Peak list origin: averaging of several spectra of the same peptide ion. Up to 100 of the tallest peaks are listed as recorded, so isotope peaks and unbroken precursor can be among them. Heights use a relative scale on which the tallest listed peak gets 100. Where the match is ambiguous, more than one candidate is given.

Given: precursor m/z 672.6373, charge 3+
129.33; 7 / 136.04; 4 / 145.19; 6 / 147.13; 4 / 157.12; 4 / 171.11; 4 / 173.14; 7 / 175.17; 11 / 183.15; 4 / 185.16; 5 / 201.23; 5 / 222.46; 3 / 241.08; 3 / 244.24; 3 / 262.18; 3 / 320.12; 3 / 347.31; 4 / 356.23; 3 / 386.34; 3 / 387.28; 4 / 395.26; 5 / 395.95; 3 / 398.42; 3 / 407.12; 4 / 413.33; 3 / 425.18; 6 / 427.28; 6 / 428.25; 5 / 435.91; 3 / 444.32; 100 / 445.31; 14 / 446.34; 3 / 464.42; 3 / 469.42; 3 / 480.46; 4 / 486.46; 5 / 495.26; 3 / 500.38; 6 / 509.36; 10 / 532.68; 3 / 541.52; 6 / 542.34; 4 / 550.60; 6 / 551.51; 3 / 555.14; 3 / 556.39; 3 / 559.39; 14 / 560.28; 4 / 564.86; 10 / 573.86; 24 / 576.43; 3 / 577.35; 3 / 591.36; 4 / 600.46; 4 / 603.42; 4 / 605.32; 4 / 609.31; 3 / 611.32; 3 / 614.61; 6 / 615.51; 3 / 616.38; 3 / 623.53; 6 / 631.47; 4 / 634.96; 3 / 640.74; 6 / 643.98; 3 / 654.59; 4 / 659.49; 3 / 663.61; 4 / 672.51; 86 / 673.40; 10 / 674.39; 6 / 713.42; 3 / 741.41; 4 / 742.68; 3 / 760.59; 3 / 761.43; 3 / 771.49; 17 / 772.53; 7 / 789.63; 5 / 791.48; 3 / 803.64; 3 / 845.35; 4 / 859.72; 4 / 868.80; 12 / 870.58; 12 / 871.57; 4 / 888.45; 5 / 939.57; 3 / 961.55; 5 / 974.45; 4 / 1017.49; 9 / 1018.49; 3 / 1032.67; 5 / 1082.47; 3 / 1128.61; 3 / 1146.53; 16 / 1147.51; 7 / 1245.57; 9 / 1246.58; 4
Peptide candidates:
- TATQHSDM(+15.99)EEVVLDPGDR (confidence 99%)
PTMs: oxidation on M8
Calculated mass: 2014.8902 Da
Explained intensity: 44%
Residues the ladder does not order: T1-A2, T3-D7, V12-L13, G16-D17
Explained peaks: 145.19 a2; 173.14 b2; 175.17 y1; 347.31 y3; 444.32 y4; 445.31 y4 iso1; 509.36 b9^2; 559.39 y5; 560.28 y5 iso1; 564.86 y10^2 or b10-H2O^2; 573.86 b10^2; 741.41 b7; 771.49 y7; 772.53 y7 iso1; 870.58 y8; 871.57 y8 iso1; 888.45 b8; 1017.49 b9; 1018.49 b9 iso1; 1128.61 y10; 1146.53 b10; 1147.51 b10 iso1; 1245.57 b11; 1246.58 b11 iso1

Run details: Sample species: Zea mays. For these spectra the fragmentation method was HCD. Fragments were measured at unit resolution, so match them within 0.5 m/z.